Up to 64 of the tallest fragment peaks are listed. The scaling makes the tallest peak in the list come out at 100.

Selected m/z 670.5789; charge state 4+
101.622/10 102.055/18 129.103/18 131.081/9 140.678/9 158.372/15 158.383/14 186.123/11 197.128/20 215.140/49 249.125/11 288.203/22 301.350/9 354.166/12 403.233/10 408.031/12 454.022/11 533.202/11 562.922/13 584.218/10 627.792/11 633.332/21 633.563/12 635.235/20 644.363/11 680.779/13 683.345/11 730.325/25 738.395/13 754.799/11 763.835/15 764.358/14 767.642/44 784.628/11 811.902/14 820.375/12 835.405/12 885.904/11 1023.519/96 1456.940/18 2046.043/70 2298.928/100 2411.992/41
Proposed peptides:
#1 ASENMTPQDYIGHHLNNLQLDLR: uncertain, 60%
#2 anything else: uncertain, 40%
Neutral mass: 2678.286 Da
Peaks accounted for:
1023.519  y17^2
2046.043  y17
288.203  y2
102.055  immonium E
533.202  b5
644.363  y5
403.233  y3
131.081  a2

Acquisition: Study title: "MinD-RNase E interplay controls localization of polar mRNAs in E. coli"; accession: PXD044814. Species: Escherichia coli. Enzyme used for proteolysis: trypsin. Mass spectrometer: Q Exactive Plus. The software merged each recognised isotope cluster into one peak at charge 1.